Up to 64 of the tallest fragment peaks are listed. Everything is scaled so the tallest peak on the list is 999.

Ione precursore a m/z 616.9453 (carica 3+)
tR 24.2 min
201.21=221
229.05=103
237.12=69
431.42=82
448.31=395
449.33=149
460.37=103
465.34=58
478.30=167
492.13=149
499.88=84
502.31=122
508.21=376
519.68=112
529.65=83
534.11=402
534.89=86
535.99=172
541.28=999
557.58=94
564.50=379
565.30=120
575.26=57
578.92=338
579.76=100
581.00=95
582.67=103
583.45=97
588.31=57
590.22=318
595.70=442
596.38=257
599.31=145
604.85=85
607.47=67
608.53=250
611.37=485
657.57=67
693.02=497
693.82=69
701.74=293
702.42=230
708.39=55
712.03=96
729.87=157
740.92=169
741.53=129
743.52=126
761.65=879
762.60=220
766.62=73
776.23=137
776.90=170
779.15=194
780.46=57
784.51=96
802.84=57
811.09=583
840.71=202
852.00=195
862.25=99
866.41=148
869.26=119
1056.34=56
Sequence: DIVHAM[Oxidation]YHSSEDGPFK
Conf.: almost certain
Also possible: none close
Formula: C81H117N21O27S; Theoretical neutral mass: 1847.8148 Da; Cleavages seen: 10 of 15; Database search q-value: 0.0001; Measured neutral mass: 1847.814 Da; Residues the ladder does not order: D1-I2, M6-Y7, S10-D12, P14-F15
Assigned peaks: 229.05 -> b2 | 448.31 -> y4 | 449.33 -> y4 iso1 | 465.34 -> b4 | 492.13 -> b8^2 | 502.31 -> y9^2 | 508.21 -> y13^3 or a5 | 535.99 -> b5 or b9^2 | 578.92 -> b10^2 or y15^3 | 657.57 -> y11^2 | 693.02 -> y12^2 | 729.87 -> b13^2 | 761.65 -> y13^2 | 779.15 -> y7 | 811.09 -> y14^2 | 852.00 -> b15^2 | 866.41 -> y8

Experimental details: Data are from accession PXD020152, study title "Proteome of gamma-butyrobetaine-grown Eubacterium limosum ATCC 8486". Sample origin: Eubacterium limosum. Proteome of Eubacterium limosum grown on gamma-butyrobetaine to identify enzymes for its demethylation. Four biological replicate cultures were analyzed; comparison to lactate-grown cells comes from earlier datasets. Conditions of this sample: strain: ATCC 8486; genome: CP019962.1; material: cells; treatment: gamma-butyrobetaine as growth substrate; dose: 50 mM; medium: defined anaerobic low salt medium. Peptides were generated by digestion with trypsin. The experiment used Orbitrap Fusion as its mass spectrometer. Fragments were measured at unit resolution, so match them within 0.5 m/z.